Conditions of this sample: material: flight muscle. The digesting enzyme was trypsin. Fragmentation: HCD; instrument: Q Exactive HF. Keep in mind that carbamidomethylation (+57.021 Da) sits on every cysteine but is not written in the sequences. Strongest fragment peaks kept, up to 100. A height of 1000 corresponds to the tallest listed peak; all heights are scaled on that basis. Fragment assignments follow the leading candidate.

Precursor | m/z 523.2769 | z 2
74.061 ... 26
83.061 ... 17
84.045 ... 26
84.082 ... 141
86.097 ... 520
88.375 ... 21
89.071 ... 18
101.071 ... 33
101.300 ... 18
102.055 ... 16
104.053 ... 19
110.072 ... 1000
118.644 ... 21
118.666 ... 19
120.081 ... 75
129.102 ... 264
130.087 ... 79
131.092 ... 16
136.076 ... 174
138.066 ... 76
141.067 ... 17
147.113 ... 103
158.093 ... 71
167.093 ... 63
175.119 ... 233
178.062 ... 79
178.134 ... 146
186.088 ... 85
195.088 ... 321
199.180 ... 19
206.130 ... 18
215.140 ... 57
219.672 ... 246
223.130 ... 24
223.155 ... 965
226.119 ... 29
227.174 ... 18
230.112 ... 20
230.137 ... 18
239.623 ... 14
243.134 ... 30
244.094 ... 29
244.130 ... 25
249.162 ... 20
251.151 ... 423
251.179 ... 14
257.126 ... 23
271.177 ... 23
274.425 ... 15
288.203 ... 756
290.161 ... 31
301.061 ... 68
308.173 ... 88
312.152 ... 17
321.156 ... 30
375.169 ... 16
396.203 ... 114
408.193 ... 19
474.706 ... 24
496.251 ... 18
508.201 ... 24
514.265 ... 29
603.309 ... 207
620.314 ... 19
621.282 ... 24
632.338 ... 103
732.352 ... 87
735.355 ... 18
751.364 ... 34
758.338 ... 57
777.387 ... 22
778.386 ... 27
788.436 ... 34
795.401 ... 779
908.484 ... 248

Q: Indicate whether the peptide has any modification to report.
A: No modifications to list.

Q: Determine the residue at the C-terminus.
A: Arginine (R).

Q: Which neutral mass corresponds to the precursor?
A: Computed: 1044.539 Da. Method: (m/z − 1.00728) × 2.

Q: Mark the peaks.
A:
ion	m/z
y1	175.119
y2	288.203
y5	632.338
y6	795.401
y7	908.484
b2	251.151
y1-NH3	158.093
y2-NH3	271.177
y6-H2O	777.387
b3-H2O	396.203
a2	223.155
internal TQ	230.112
internal QD	244.094
internal YTQD	508.201
immonium T	74.061
immonium Q-NH3	84.045
immonium L/I	86.097
immonium Q	101.071
immonium H	110.072
immonium Y	136.076

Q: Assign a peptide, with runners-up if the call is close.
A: HIYTQDLR
Assignment confidence: 99%

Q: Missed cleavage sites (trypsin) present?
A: The peptide contains none.

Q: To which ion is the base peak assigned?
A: Ion: immonium H. m/z: 110.072. Corresponds to the immonium ion of histidine.